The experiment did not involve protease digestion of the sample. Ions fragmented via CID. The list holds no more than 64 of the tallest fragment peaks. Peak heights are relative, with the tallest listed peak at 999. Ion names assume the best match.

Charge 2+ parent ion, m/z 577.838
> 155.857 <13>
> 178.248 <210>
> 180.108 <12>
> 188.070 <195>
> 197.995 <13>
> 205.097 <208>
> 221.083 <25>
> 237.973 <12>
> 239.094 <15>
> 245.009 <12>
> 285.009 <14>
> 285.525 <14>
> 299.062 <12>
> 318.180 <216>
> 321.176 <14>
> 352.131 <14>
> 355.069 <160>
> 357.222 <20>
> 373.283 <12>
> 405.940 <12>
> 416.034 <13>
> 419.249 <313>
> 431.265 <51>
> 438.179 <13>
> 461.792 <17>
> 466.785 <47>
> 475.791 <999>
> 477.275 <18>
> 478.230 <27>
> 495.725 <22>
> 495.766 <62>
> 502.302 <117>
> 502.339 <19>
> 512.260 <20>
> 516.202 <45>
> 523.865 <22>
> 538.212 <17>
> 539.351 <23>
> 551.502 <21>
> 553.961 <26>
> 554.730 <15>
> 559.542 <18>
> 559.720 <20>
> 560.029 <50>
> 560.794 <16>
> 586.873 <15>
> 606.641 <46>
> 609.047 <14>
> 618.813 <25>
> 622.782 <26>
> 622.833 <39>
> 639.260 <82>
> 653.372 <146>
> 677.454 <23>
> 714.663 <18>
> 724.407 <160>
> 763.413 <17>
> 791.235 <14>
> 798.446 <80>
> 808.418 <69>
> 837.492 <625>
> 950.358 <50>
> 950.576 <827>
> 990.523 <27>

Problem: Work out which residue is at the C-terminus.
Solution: Residue: tryptophan (W).

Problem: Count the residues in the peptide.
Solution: 11 residues long.

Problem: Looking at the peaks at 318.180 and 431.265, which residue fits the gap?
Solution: Delta = 113.085; match: leucine or isoleucine (L/I) (residue mass 113.084).

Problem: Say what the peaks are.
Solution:
205.10 → y1
318.18 → y2
431.27 → y3
502.30 → y4
798.45 → y8
357.22 → b3
653.37 → b7
724.41 → b8
837.49 → b9
419.25 → b9++
950.58 → b10
475.79 → b10++
466.79 → b10-H2O++

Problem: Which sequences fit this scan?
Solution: RLSPAGAALLW, confident
Probable co-eluting peptide: GTADGNTWM(ox)W (2+, m/z 577.73): y2 352.13, b6 516.20, y3 538.21, y4 639.26, b9 950.36